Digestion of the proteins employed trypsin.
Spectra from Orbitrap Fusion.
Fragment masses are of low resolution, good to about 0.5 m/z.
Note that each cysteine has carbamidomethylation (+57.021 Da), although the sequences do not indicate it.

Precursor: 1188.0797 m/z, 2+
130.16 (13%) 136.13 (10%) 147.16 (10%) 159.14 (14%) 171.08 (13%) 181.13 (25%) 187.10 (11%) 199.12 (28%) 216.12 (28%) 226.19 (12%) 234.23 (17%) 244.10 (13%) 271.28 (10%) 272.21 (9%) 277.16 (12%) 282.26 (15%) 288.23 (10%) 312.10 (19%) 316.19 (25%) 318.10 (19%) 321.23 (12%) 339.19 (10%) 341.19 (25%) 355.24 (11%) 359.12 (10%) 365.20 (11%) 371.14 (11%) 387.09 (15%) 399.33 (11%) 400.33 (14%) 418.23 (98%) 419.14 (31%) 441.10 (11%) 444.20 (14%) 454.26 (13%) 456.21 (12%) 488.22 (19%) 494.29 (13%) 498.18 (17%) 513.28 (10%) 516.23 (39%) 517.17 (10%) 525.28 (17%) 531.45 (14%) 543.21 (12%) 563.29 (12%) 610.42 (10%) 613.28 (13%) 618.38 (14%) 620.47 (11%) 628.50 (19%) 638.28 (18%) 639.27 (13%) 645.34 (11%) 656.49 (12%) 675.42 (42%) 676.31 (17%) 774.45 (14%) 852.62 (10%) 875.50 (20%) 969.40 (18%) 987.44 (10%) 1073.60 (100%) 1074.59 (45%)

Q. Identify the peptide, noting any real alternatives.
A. WEPTMGEPSSSIPTTVGSLPSSK [99%]

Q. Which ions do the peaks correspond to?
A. 130.16 -> y1-NH3+; 147.16 -> y1+; 216.12 -> y2-H2O+; 234.23 -> y2+; 288.23 -> a2+; 316.19 -> b2+; 321.23 -> y3+; 418.23 -> y4+; 419.14 -> y4+ M+1; 513.28 -> y5-H2O+; 531.45 -> y5+; 618.38 -> y6+; 645.34 -> b5+; 675.42 -> y7+; 676.31 -> y7+ M+1; 774.45 -> y8+; 875.50 -> y9+; 987.44 -> a9+; 1073.60 -> y11+; 1074.59 -> y11+ M+1

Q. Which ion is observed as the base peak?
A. The signal at m/z 1073.60 corresponds to y11+, namely the last 11 residues (PTTVGSLPSSK), charge 1+.

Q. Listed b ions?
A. b2 and b5.

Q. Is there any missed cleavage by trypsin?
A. None present.